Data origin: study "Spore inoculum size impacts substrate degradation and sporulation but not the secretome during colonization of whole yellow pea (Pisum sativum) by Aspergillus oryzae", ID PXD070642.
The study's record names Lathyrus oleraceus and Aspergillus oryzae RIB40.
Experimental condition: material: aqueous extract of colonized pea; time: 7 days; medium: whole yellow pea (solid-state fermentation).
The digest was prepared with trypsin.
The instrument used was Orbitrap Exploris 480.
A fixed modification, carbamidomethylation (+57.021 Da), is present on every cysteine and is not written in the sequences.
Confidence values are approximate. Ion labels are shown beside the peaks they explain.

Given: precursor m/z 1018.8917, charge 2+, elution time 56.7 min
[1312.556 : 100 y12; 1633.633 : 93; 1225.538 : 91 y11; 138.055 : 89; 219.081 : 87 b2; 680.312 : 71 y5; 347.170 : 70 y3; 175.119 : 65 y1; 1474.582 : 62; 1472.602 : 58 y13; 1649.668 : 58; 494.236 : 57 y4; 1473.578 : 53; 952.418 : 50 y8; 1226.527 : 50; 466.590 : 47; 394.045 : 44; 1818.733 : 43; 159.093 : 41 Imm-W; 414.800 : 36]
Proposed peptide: AM[+15.9949]WCCSGTDGNTWFGDR - very strong
PTMs: oxidation on M2; Formula: C84H117N25O29S3; Bonds covered: 9 of 16; Protein match: DNA, SC012 (AO090012000046, Q2UDS8); Organism: Aspergillus oryzae; Neutral mass: 2035.769 Da; Residues the ladder does not order: A1-M2, W3-C4, G7-D9, G10-T12, G15-D16